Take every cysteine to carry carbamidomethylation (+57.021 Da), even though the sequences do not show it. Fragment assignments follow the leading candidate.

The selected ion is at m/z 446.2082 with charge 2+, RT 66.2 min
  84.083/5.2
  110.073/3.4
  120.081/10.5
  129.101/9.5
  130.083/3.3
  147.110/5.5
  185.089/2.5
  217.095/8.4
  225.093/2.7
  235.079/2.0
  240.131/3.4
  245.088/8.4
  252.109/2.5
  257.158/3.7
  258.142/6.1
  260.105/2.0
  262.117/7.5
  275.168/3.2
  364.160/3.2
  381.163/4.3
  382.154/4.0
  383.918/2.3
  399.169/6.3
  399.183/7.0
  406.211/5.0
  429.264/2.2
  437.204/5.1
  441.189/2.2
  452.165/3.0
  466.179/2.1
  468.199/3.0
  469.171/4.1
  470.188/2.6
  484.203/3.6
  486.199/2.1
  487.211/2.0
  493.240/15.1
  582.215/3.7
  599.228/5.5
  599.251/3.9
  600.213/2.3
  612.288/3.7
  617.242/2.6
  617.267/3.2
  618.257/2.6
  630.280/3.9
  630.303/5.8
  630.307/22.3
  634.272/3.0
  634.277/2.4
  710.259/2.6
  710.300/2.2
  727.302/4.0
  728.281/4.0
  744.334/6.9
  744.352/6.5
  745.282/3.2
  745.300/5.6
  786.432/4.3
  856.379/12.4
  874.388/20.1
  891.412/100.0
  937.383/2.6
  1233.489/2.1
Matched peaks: 891.412 -> p; 493.240 -> y(4); 120.081 -> Imm-F; 129.101 -> y(1)-H2O; 245.088 -> b(2)-NH3; 262.117 -> b(2); 399.183 -> b(3); 744.352 -> y(6); 258.142 -> y(2)-NH3; 630.303 -> y(5); 745.300 -> b(6); 147.110 -> y(1); 437.204 -> p-H2O 2+; 406.211 -> y(3); 381.163 -> b(3)-H2O; 469.171 -> b(4)-NH3; 727.302 -> b(6)-H2O; 382.154 -> b(3)-NH3; 728.281 -> b(6)-NH3; 599.251 -> b(5)-H2O; 257.158 -> y(2)-H2O; 612.288 -> y(5)-H2O; 110.073 -> Imm-H; 130.083 -> y(1)-NH3; 275.168 -> y(2); 364.160 -> y(6)-NH3 2+; 468.199 -> b(4)-H2O; 617.242 -> b(5); 600.213 -> b(5)-NH3; 486.199 -> b(4)
Peptide candidates:
- FNHSMQK [99%]
PTMs: none; Intensity explained: 61%; Bond coverage: 6 of 6; Source protein: Oxygen-insensitive NADPH nitroreductase (rdxA, Q9ZKP7); Residues: 125-131; Observed mass: 890.402 Da

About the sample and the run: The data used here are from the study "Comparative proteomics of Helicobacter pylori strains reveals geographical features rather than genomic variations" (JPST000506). Sample conditions: organism: Helicobacter pylori. Proteins were subjected to digestion with trypsin.